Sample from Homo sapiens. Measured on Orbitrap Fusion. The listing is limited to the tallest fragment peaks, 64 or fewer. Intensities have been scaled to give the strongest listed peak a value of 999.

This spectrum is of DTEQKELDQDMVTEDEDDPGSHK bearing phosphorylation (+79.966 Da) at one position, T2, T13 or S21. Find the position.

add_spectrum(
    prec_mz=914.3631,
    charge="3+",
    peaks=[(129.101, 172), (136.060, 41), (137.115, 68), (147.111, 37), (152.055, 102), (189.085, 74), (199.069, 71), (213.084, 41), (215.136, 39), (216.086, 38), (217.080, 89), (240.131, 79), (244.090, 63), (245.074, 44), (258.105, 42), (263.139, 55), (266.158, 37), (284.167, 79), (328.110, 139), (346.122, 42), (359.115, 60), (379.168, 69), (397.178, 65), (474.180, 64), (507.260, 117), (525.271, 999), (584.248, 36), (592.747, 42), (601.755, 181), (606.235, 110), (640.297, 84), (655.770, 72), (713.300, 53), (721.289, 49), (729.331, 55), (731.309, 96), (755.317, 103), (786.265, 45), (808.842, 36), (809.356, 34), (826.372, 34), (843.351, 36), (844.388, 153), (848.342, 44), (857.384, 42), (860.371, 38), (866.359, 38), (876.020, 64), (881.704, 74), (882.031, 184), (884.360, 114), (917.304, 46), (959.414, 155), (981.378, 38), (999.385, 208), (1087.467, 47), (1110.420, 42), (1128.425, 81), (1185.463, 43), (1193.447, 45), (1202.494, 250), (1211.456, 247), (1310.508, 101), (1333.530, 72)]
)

Modified at T13: DTEQKELDQDMVT[+79.9663]EDEDDPGSHK. The ion evidence from y5 at 525.271, y8 at 884.360 and y9 at 999.385 matches a modified T13 and not a modification on S21. Placement on T13 fits b10^2 at 601.755, b8 at 959.414 and b10 at 1202.494; placement on T2 does not.

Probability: 99%
Peak identities: 525.271 (y5) | 1202.494 (b10) | 1211.456 (y11-H3PO4) | 999.385 (y9) | 882.031 (precursor-H3PO4^3 iso1) | 601.755 (b10^2) | 129.101 (y1-H2O) | 959.414 (b8) | 844.388 (b7) | 328.110 (b3-H2O) | 507.260 (y5-H2O) | 884.360 (y8) | 606.235 (y11-H3PO4^2) | 755.317 (y7) | 1310.508 (y12-H3PO4) | 731.309 (b6) | 217.080 (b2) | 640.297 (y6) | 1128.425 (y10) | 284.167 (y2) | 881.704 (precursor-H3PO4^3) | 189.085 (a2) | 1333.530 (b11) | 655.770 (y12-H3PO4^2) | 199.069 (b2-H2O) | 379.168 (int PGSH) | 474.180 (b4) | 244.090 (int DQ) | 359.115 (int DQD) | 263.139 (y5^2) | 713.300 (b6-H2O) | 721.289 (y13-H3PO4^2) | 1087.467 (b9) | 245.074 (int ED) | 1185.463 (b10-NH3) | 346.122 (b3) | 592.747 (b10-H2O^2) | 1110.420 (y10-H2O) | 258.105 (int EQ) | 213.084 (int DP) | 981.378 (y9-H2O) | 866.359 (y8-H2O) | 147.111 (y1) | 266.158 (y2-H2O) | 584.248 (b5-H2O) | 826.372 (b7-H2O)